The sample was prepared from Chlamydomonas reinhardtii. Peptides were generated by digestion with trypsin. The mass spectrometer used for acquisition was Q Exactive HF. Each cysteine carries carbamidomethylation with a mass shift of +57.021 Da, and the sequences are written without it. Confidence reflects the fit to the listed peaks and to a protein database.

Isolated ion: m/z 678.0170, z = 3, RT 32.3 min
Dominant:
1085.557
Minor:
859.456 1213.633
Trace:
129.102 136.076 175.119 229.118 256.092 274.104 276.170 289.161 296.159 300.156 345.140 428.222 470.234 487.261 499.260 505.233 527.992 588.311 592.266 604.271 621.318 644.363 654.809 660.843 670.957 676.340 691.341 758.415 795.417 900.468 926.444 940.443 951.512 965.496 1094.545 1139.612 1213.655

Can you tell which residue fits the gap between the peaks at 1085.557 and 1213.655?
The gap equals 128.098 and corresponds to lysine (K), which has a residue mass of 128.095.

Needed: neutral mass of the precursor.
Neutral mass = 3 × (m/z − 1.00728) = 2031.029 Da.

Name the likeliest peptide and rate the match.
ASDAVEVFKPETGLTPTNR
Confidence: very strong, 99%

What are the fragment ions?
y1: 175.119
y2: 289.161
y4: 487.261
y5: 588.311
y7: 758.415
y8: 859.456
y10: 1085.557
y11: 1213.655
b3: 274.104
b4: 345.140
y4-NH3: 470.234
b3-H2O: 256.092
int(VE): 229.118
int(FK): 276.170
int(AVE): 300.156

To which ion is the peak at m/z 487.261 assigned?
For m/z 487.261, the assignment is y4: the last 4 residues (PTNR), charge 1+.

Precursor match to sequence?
Expected m/z 678.0164; deviation +0.9 ppm.